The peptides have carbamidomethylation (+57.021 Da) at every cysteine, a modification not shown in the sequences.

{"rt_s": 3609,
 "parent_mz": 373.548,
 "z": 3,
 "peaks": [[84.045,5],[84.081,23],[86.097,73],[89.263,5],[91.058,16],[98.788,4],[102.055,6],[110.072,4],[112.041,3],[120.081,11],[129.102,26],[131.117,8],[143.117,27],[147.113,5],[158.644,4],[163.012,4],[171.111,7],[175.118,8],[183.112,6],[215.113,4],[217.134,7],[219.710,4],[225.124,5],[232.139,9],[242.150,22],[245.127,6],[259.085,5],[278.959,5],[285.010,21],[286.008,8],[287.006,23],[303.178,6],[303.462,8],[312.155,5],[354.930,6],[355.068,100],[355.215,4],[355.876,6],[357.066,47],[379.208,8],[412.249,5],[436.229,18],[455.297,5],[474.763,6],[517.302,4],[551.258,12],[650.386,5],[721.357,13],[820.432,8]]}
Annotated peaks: 84.08 immonium K-NH3, 86.10 immonium L/I, 120.08 immonium F, 143.12 a2, 171.11 b2, 175.12 y1, 215.11 y2-NH3, 232.14 y2, 379.21 y3, 436.23 y4, 455.30 b5, 474.76 y9++, 551.26 y5, 721.36 y7, 820.43 y8
Proposed sequence: AVKVGIN(deam)GFGR
Certainty: very strong
Close rivals: n/a
Formula: C50H83N15O14 | Calculated mass: 1117.6244 Da | Share of listed intensity explained: 37% | Order taken from the database: A1-V2

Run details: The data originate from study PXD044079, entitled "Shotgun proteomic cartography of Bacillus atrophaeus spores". Species sampled: Bacillus atrophaeus ATCC 9372. The sample: strain: ATCC 9372; material: spores; extract: SDS-PAGE single band, trypsin digest. Protein digestion was performed with trypsin. These spectra were measured on Q Exactive HF.